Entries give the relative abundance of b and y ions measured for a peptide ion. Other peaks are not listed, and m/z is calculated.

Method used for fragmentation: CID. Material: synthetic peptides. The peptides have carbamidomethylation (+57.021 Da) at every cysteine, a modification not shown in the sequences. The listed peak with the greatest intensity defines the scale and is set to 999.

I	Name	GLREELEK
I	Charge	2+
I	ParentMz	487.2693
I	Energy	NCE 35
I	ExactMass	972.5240
#Ion m/z;Relative intensity;ion
147.113;97;y1
171.113;8;b2
276.155;63;y2
293.153;3;b5^2+
324.166;6;y5^2+
327.214;50;b3
349.695;24;b6^2+
389.239;156;y3
402.217;41;y6^2+
414.217;59;b7^2+
456.257;125;b4
458.759;240;y7^2+
518.282;40;y4
585.299;318;b5
647.325;45;y5
698.383;407;b6
803.426;15;y6
827.426;999;b7
916.510;4;y7

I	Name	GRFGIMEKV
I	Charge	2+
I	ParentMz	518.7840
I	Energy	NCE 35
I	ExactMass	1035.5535
#Ion m/z;Relative intensity;ion
214.130;22;b2
246.181;112;y2
266.156;1;b5^2+
310.178;2;y5^2+
331.676;6;b6^2+
361.198;10;b3
375.224;36;y3
396.197;12;b7^2+
412.223;3;y7^2+
418.220;26;b4
460.245;80;b8^2+
490.273;28;y8^2+
506.264;50;y4
531.304;186;b5
619.348;4;y5
662.344;473;b6
676.370;9;y6
791.387;999;b7
823.438;29;y7
919.482;92;b8

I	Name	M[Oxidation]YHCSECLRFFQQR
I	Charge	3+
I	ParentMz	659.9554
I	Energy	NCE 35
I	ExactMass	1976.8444
#Ion m/z;Relative intensity;ion
216.122;2;y3^2+
289.656;4;y4^2+
303.178;10;y2
311.106;37;b2
363.190;4;y5^2+
431.236;31;y3
441.241;18;y6^2+
448.165;79;b3
492.654;10;b7^2+
497.783;10;y7^2+
549.196;1;b8^2+
577.798;170;y8^2+
578.305;170;y4
608.196;37;b4
627.247;269;b9^2+
642.319;164;y9^2+
685.835;337;y10^2+
695.228;3;b5
725.373;51;y5
765.851;999;y11^2+
774.315;20;b11^2+
824.270;33;b6
834.380;900;y12^2+
838.344;35;b12^2+
881.474;3;y6
902.374;35;b13^2+
915.912;95;y13^2+
984.301;14;b7
994.558;1;y7
1097.385;6;b8
1154.589;4;y8
1400.554;1;b10
1547.623;1;b11

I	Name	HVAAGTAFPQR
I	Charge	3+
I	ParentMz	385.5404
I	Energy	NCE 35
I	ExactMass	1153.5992
#Ion m/z;Relative intensity;ion
175.119;19;y1
190.108;1;b4^2+
200.619;305;y3^2+
218.619;1;b5^2+
237.135;3;b2
269.143;23;b6^2+
274.153;184;y4^2+
303.178;29;y2
304.661;195;b7^2+
308.172;11;b3
309.672;44;y5^2+
360.195;10;y6^2+
378.195;573;b8^2+
400.230;999;y3
426.722;6;b9^2+
436.230;14;b5
490.751;15;b10^2+
509.277;1;y10^2+
537.278;58;b6
547.299;289;y4
608.315;338;b7
618.336;23;y5
719.383;1;y6
755.383;37;b8
847.442;1;y8

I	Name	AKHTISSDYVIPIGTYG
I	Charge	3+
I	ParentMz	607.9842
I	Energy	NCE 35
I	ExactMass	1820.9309
#Ion m/z;Relative intensity;ion
200.139;1;b2
239.103;96;y2
276.169;3;b5^2+
337.198;1;b3
340.150;7;y3
363.201;17;b7^2+
397.172;18;y4
420.714;20;b8^2+
438.246;4;b4
502.246;40;b9^2+
510.256;30;y5
551.780;107;b10^2+
608.322;2;b11^2+
638.362;6;b6
656.848;11;b12^2+
713.390;150;b13^2+
720.393;19;y7
725.394;4;b7
741.901;72;b14^2+
792.425;999;b15^2+
819.461;3;y8
840.421;6;b8
873.957;18;b16^2+
875.954;2;y16^2+
982.524;2;y9
1003.484;6;b9
1102.553;15;b10
1215.637;8;b11

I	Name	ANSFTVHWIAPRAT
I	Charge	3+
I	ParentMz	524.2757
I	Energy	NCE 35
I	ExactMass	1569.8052
#Ion m/z;Relative intensity;ion
186.087;102;b2
191.103;1;y2
222.632;12;y4^2+
258.150;13;y5^2+
273.119;37;b3
314.692;1;y6^2+
347.204;3;y3
379.185;3;b7^2+
407.732;45;y7^2+
420.188;11;b4
444.257;187;y4
472.225;13;b8^2+
476.262;103;y8^2+
515.294;364;y5
521.235;1;b5
525.796;6;y9^2+
528.767;2;b9^2+
564.285;108;b10^2+
576.320;277;y10^2+
620.304;6;b6
628.378;56;y6
649.854;268;y11^2+
690.862;1;b12^2+
693.370;999;y12^2+
726.381;16;b13^2+
750.391;34;y13^2+
757.363;7;b7
814.457;39;y7
943.442;5;b8
951.516;2;y8
1050.584;1;y9
1056.526;5;b9
1127.563;2;b10

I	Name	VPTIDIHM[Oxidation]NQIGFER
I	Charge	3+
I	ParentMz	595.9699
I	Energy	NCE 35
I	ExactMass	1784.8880
#Ion m/z;Relative intensity;ion
175.119;7;y1
197.128;46;b2
226.119;1;y3^2+
298.176;15;b3
304.162;12;y2
311.171;5;y5^2+
375.201;4;y6^2+
388.719;9;b7^2+
411.260;10;b4
432.222;5;y7^2+
451.230;22;y3
462.236;24;b8^2+
505.740;58;y8^2+
508.251;283;y4
519.258;63;b9^2+
526.287;161;b5
583.287;95;b10^2+
621.336;150;y5
630.811;386;y10^2+
639.829;53;b11^2+
668.340;7;b12^2+
688.325;223;y11^2+
741.874;4;b13^2+
744.867;240;y12^2+
749.394;27;y6
776.430;24;b7
795.391;999;y13^2+
806.395;22;b14^2+
843.917;380;y14^2+
863.437;39;y7
923.466;2;b8
1010.472;32;y8
1037.508;3;b9
1147.531;12;y9
1165.567;3;b10
1260.615;3;y10
1375.642;1;y11
1488.726;1;y12

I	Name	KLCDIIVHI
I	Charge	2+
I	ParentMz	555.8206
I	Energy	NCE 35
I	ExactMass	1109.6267
#Ion m/z;Relative intensity;ion
241.160;2;y4^2+
242.186;16;b2
259.126;21;b4^2+
269.161;274;y2
355.216;4;y6^2+
368.229;89;y3
372.210;44;b6^2+
402.217;15;b3
421.744;8;b7^2+
435.231;14;y7^2+
481.313;91;y4
490.273;999;b8^2+
491.773;33;y8^2+
517.244;113;b4
594.397;104;y5
630.328;50;b5
709.424;51;y6
743.412;115;b6
842.480;652;b7
869.455;136;y7
979.539;28;b8
982.539;142;y8

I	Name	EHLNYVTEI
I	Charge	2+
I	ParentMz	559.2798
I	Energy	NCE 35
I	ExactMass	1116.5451
#Ion m/z;Relative intensity;ion
261.145;152;y2
267.109;13;b2
329.153;10;b5^2+
362.192;531;y3
378.687;39;b6^2+
380.193;25;b3
429.211;58;b7^2+
461.261;159;y4
493.733;518;b8^2+
494.236;282;b4
624.324;56;y5
657.299;222;b5
738.367;109;y6
756.367;999;b6
851.451;16;y7
857.415;495;b7
986.458;764;b8
988.510;8;y8

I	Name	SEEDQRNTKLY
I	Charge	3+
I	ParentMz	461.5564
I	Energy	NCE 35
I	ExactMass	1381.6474
#Ion m/z;Relative intensity;ion
182.081;78;y1
212.134;1;y3^2+
217.082;218;b2
295.165;43;y2
319.679;4;y5^2+
346.124;26;b3
373.159;15;b6^2+
397.730;28;y6^2+
423.260;13;y3
461.759;8;y7^2+
519.272;101;y8^2+
524.308;10;y4
544.752;13;b9^2+
583.794;999;y9^2+
589.210;3;b5
601.294;38;b10^2+
638.351;18;y5
648.315;47;y10^2+
745.311;2;b6
794.452;4;y6
859.354;1;b7
922.510;1;y7
960.402;2;b8
1037.537;1;y8
1088.497;1;b9

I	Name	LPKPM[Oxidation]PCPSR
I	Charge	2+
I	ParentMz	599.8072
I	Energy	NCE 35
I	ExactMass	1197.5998
#Ion m/z;Relative intensity;ion
175.119;34;y1
211.144;39;b2
262.151;15;y2
292.167;17;b5^2+
308.647;5;y5^2+
339.239;168;b3
359.204;45;y3
382.165;12;y6^2+
430.691;92;y7^2+
436.292;25;b4
469.235;40;b8^2+
494.739;999;y8^2+
512.751;34;b9^2+
519.234;36;y4
543.265;323;y9^2+
583.327;136;b5
616.287;147;y5
763.323;30;y6
840.411;12;b7
860.375;854;y7
937.463;10;b8
988.470;90;y8
1024.495;75;b9
1085.523;9;y9

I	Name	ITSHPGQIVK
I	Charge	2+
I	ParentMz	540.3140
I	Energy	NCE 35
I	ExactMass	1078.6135
#Ion m/z;Relative intensity;ion
215.139;42;b2
246.181;34;y2
297.156;4;b6^2+
302.171;3;b3
321.203;10;y6^2+
359.265;21;y3
361.185;10;b7^2+
389.732;191;y7^2+
417.727;28;b8^2+
433.248;463;y8^2+
439.230;222;b4
467.261;27;b9^2+
483.772;370;y9^2+
487.324;22;y4
544.345;16;y5
593.304;12;b6
641.398;999;y6
721.363;36;b7
778.457;106;y7
834.447;99;b8
865.489;247;y8
933.515;169;b9
966.537;31;y9

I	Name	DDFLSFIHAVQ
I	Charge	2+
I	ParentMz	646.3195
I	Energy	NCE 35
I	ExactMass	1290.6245
#Ion m/z;Relative intensity;ion
231.061;11;b2
246.145;17;y2
317.182;10;y3
357.700;1;y6^2+
378.130;180;b3
401.216;1;y7^2+
454.241;173;y4
457.758;4;y8^2+
488.232;4;b8^2+
491.214;138;b4
523.751;29;b9^2+
531.293;88;y9^2+
567.325;142;y5
573.285;116;b10^2+
578.246;96;b5
588.806;3;y10^2+
714.393;177;y6
725.314;54;b6
801.425;465;y7
838.398;118;b7
914.509;126;y8
975.457;35;b8
1046.494;78;b9
1061.578;15;y9
1145.563;999;b10
1176.605;1;y10

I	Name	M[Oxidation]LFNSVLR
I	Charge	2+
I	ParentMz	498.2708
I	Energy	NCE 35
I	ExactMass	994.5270
#Ion m/z;Relative intensity;ion
175.119;70;y1
261.127;289;b2
288.203;125;y2
294.677;6;y5^2+
368.211;18;y6^2+
387.271;78;y3
408.195;231;b3
474.303;175;y4
522.238;47;b4
588.346;430;y5
609.270;29;b5
708.339;21;b6
735.415;999;y6
821.423;42;b7
848.499;67;y7